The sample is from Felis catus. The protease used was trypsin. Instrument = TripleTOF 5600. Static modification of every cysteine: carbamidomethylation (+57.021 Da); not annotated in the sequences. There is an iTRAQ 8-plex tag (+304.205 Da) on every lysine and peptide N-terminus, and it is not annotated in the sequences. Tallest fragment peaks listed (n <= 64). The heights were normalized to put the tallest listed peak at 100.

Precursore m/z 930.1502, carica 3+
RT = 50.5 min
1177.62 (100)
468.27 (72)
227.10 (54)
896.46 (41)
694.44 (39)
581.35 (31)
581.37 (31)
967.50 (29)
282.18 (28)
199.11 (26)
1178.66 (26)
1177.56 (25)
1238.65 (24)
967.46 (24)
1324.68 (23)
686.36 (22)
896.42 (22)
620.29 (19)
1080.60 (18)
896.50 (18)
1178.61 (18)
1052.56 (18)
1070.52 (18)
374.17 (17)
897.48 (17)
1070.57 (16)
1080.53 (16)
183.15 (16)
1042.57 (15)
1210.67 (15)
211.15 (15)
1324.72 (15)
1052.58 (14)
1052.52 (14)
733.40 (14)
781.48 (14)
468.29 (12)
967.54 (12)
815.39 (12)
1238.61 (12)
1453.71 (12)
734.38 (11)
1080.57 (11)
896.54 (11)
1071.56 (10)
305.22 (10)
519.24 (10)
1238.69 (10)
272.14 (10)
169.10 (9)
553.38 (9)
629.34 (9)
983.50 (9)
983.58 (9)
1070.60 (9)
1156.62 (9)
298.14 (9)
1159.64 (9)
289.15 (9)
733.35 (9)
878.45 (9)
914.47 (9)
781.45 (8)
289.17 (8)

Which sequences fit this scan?
YILSDSSPAPEFPLAYLTTENR, probability 0.99

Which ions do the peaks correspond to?
1177.62 y10, 468.27 b1, 227.10 PE internal, 896.46 y7, 694.44 b3, 581.37 b2, 967.50 y8, 282.18 PLA internal, 199.11 PE-CO internal, 1238.65 b9, 1324.68 y11, 620.29 y5, 896.50 b5, 1052.56 b7-H2O, 1070.57 b7, 1042.57 a7, 1210.67 a9, 781.48 b4, 1453.71 y12, 1080.57 y9, 519.24 y4, 169.10 PA internal, 553.38 a2, 298.14 APE internal, 878.45 y7-H2O

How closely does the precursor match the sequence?
m/z (calc) = 930.1497; error = +0.5 ppm.

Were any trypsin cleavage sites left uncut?
It has none.

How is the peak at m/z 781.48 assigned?
At m/z 781.48: b4, corresponding to the first 4 residues (YILS), charge 1+.